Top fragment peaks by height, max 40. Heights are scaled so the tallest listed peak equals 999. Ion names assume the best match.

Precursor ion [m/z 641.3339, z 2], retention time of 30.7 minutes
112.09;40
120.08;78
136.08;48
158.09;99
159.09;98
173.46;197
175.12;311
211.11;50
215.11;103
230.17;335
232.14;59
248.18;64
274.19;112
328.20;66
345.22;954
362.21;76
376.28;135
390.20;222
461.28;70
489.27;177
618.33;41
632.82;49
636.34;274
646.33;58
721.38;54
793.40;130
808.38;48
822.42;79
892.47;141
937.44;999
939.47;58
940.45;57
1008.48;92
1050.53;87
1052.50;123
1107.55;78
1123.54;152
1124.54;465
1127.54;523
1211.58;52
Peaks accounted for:
ion	m/z
imm. R-NH3	112.09
imm. F	120.08
y1-NH3	158.09
imm. W	159.09
y1	175.12
y2-NH3	215.11
intact tag	230.17
y2	232.14
y3-NH3	328.20
y3	345.22
a1	362.21
b1	390.20
a2	461.28
b2	489.27
b3-H2O	618.33
precursor-NH3(2+)	632.82
b3	636.34
y5	646.33
y6	793.40
b4	822.42
y7	892.47
b5	937.44
b6	1050.53
b7	1107.55
Matches:
1) (+229.16)-C(+57.02)VFWDLGR (prob. 0.99)
Molecular formula: C56[13C]4H89N14[15N]O14S
Precursor mass error: -0.5 ppm
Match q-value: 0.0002
Protein match: Adhesion G-protein coupled receptor G2 (ADGRG2, Q8IZP9)
Order not fixed by the main ion series: none

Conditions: Sample source (organism): Homo sapiens. Experimental condition: material: sperm from semen; clinical group: normal. For digestion, trypsin was used. Fragmentation: HCD; instrument: Orbitrap Fusion.